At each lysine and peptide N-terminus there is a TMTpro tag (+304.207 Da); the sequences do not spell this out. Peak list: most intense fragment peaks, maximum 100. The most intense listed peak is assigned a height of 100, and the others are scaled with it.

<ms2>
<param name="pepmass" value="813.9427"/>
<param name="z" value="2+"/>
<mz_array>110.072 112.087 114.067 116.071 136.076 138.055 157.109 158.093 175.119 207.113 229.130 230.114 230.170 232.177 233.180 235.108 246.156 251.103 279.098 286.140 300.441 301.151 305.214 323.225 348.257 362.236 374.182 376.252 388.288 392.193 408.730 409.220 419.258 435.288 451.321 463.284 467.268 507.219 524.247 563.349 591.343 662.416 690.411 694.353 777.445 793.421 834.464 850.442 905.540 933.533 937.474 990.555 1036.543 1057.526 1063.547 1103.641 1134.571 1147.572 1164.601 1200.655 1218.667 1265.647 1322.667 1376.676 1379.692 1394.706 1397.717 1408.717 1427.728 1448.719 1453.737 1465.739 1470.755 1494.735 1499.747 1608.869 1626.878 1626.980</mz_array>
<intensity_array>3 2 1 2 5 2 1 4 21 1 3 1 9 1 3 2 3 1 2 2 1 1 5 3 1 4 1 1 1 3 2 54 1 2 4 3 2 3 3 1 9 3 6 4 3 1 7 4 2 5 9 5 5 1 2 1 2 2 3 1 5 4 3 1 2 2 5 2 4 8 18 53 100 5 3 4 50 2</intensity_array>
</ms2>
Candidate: GTQVSGVGIDYAR
Match probability: 0.99
Competing matches: none in contention
Mods: only the fixed ones
Precursor error: +0.7 ppm
Organism: Homo sapiens
Observed mass: 1625.871 Da
Residues whose order the peaks leave open: none
Peak identities:
* 112.087 = imm(R-NH3)
* 136.076 = imm(Y)
* 157.109 = y1-H2O
* 158.093 = y1-NH3
* 175.119 = y1
* 229.130 = y2-NH3
* 246.156 = y2
* 286.140 = internal GID
* 301.151 = internal SGVG
* 305.214 = whole tag
* 362.236 = b1
* 392.193 = y3-NH3
* 409.220 = y3
* 435.288 = a2
* 463.284 = b2
* 507.219 = y4-NH3
* 524.247 = y4
* 563.349 = a3
* 591.343 = b3
* 662.416 = a4
* 690.411 = b4
* 694.353 = y6
* 777.445 = b5
* 793.421 = y7
* 834.464 = b6
* 850.442 = y8
* 905.540 = a7
* 933.533 = b7
* 937.474 = y9
* 990.555 = b8
* 1036.543 = y10
* 1103.641 = b9
* 1147.572 = y11-NH3
* 1164.601 = y11
* 1200.655 = b10-H2O
* 1218.667 = b10
* 1265.647 = y12
* 1626.878 = precursor

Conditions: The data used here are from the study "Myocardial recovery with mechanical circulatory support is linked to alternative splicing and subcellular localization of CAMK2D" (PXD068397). Taxon: Homo sapiens. Protease: trypsin. Data acquired on Q Exactive HF-X. The software merged each recognised isotope cluster into one peak at charge 1.